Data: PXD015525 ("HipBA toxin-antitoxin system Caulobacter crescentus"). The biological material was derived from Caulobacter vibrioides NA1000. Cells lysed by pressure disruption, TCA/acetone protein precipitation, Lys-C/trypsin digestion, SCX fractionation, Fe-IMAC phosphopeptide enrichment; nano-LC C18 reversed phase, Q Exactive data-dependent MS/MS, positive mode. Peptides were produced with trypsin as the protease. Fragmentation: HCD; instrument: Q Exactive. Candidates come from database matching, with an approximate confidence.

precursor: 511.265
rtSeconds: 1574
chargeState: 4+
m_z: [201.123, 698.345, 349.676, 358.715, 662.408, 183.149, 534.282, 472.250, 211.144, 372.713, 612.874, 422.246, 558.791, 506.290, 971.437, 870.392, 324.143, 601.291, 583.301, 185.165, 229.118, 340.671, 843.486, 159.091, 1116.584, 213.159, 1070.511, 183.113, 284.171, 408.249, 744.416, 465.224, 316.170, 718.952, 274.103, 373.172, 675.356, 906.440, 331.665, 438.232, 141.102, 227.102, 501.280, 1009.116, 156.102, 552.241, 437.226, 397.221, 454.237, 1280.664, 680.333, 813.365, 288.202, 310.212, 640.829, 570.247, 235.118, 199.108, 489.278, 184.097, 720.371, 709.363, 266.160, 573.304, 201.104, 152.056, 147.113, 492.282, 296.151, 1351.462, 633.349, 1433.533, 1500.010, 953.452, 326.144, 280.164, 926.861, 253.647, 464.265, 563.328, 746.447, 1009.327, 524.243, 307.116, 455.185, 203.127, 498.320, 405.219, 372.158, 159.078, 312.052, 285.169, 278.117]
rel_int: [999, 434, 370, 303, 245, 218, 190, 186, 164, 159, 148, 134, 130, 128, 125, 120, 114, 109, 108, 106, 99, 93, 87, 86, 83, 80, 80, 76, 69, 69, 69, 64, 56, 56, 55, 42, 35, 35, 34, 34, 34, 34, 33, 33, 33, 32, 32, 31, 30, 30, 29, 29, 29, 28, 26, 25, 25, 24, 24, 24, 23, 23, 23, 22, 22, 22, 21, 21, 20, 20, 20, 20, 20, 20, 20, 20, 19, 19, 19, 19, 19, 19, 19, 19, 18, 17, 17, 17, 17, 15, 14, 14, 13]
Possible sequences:
1. DLPLWHPLVTGDPESTHK 99%
Mods: none | Molecular formula: C93H140N24O28 | Calculated mass: 2041.0269 Da | Intensity explained: 63% | Bonds covered: 12 of 17 | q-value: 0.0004 | Observed mass: 2041.031 Da
Ion assignments:
147.113	y1
284.171	y2
472.250	y4
601.291	y5
201.104	y5^3
698.345	y6
349.676	y6^2
813.365	y7
870.392	y8
971.437	y9
1070.511	y10
1280.664	y12
640.829	y12^2
709.363	y13^2
229.118	b2
266.160	y2-18
454.237	y4-18
680.333	y6-18
340.671	y6-18^2
583.301	y11-18^2
201.123	a2
159.078	int. TG
183.149	int. LP-28
185.165	int. LV-28
199.108	int. PE-28
211.144	int. LP
213.159	int. LV
227.102	int. PE
235.118	int. HP
274.103	int. TGD
296.151	int. WH-28
310.212	int. PLV
324.143	int. WH
326.144	int. STH
373.172	int. VTGD
397.221	int. PLW
437.226	int. LWH
455.185	int. ESTH
534.282	int. PLWH
552.241	int. PESTH
744.416	int. PLWHPL
159.091	imm(W)